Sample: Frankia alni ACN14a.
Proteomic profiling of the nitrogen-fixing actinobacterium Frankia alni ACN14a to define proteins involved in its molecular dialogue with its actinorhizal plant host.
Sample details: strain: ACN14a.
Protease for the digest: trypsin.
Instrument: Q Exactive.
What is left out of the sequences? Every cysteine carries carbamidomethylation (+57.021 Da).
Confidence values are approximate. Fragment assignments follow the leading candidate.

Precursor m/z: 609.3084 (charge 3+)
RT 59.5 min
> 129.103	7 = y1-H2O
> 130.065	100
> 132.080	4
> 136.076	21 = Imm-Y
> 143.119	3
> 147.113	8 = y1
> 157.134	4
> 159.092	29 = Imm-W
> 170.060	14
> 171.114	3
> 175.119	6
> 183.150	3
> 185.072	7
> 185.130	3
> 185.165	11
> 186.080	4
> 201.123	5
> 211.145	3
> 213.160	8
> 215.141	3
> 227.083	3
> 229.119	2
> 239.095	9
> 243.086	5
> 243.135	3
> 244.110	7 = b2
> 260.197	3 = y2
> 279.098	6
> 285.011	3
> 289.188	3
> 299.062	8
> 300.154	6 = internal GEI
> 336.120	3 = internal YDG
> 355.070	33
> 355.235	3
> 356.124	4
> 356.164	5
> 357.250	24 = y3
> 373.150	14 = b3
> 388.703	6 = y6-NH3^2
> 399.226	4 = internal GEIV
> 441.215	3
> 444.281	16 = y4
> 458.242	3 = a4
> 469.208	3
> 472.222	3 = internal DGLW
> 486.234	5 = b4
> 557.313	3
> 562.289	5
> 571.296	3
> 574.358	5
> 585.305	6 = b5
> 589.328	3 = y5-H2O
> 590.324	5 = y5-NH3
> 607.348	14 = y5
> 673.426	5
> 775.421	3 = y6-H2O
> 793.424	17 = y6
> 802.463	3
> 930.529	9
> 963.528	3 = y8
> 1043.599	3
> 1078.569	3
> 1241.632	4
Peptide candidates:
* WGEIVYDGLWYSPLK, 0.99
Modifications: none; Calculated monoisotopic mass: 1824.9087 Da; Precursor mass error: -2.9 ppm; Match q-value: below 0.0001; Protein match: Argininosuccinate synthase (argG, Q0RFB2); Position in protein: 306-320